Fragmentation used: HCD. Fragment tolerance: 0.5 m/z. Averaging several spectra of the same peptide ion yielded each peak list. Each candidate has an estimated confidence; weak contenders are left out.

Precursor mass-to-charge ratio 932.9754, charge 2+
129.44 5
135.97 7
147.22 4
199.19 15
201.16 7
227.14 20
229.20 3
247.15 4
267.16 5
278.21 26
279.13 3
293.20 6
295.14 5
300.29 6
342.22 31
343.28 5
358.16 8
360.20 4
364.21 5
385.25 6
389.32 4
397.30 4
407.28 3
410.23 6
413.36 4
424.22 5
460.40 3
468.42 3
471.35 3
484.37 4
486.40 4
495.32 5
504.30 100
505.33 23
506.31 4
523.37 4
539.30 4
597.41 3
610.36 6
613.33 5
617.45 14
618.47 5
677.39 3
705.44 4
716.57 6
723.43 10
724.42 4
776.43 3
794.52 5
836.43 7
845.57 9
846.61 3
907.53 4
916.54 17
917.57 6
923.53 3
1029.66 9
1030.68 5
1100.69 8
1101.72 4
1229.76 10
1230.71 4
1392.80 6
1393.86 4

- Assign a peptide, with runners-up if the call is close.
  1. ILDMYEALAEVIPEMK [confident, 99%]

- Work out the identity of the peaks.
  147.22 y1; 278.21 y2; 407.28 y3; 504.30 y4; 617.45 y5; 716.57 y6; 845.57 y7; 916.54 y8; 1029.66 y9; 1100.69 y10; 1229.76 y11; 1392.80 y12; 227.14 b2; 342.22 b3; 836.43 b7; 389.32 y3-H2O; 486.40 y4-H2O; 199.19 a2; 505.33 y4 isotope; 846.61 y7 isotope; 917.57 y8 isotope; 1030.68 y9 isotope; 1101.72 y10 isotope; 1393.86 y12 isotope

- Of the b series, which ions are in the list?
  b2, b3 and b7.